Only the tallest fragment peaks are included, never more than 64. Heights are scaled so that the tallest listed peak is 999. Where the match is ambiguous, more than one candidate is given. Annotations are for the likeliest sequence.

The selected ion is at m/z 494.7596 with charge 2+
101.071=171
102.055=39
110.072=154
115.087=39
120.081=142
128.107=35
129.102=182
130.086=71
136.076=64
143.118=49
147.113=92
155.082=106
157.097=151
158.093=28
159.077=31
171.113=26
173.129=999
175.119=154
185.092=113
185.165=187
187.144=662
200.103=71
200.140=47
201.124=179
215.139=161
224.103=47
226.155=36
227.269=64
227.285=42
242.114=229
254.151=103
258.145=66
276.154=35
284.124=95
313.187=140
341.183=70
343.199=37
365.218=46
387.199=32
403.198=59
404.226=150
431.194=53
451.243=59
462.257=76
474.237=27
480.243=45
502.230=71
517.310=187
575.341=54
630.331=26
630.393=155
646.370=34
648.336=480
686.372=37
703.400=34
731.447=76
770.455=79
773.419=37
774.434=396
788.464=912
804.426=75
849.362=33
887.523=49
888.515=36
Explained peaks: 147.113 is y1, 365.218 is y3, 480.243 is y4, 648.336 is y6, 804.426 is y8, 451.243 is y9^2+, 185.092 is b2, 242.114 is b3, 341.183 is b4, 129.102 is y1-H2O, 130.086 is y1-NH3, 200.140 is y2-H2O, 201.124 is y2-NH3, 630.331 is y6-H2O, 224.103 is b3-H2O, 157.097 is a2, 313.187 is a4, 254.151 is internal PGV, 284.124 is internal PAD, 431.194 is internal PADF, 502.230 is internal PADFA, 120.081 is immonium F
Proposed peptide: SPGVPADFAK
Chance of being right: 99%
Lower-ranked matches: n/a
Modifications: none | Theoretical neutral mass: 987.5025 Da | Cleavages seen: 7 of 9 | Stretches of unproven order: P5-A6, F8-A9

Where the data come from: Protease: trypsin. MS/MS fragmentation: HCD.